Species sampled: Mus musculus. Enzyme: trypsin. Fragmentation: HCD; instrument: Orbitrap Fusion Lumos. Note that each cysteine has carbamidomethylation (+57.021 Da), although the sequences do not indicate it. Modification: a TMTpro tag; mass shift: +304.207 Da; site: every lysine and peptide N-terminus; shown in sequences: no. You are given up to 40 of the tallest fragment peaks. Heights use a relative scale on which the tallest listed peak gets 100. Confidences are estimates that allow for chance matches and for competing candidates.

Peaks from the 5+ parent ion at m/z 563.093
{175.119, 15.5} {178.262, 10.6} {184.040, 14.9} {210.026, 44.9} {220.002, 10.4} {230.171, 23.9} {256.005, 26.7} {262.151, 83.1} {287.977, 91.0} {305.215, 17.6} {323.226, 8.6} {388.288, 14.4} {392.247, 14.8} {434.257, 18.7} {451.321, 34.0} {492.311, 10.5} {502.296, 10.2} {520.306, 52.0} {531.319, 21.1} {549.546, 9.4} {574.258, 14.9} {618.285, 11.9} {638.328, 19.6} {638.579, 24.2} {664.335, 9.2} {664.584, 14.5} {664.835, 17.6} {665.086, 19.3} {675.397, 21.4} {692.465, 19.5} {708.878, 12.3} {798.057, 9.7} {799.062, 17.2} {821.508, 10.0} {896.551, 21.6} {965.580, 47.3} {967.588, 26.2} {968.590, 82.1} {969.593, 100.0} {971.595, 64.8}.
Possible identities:
- MELERPGKDGGSRGDSPGDSR	60%
Neutral mass: 2810.429 Da
Fragment ions:
y1: 175.12
y2: 262.15
y6: 618.29
y12^2+: 574.26
whole tag: 305.22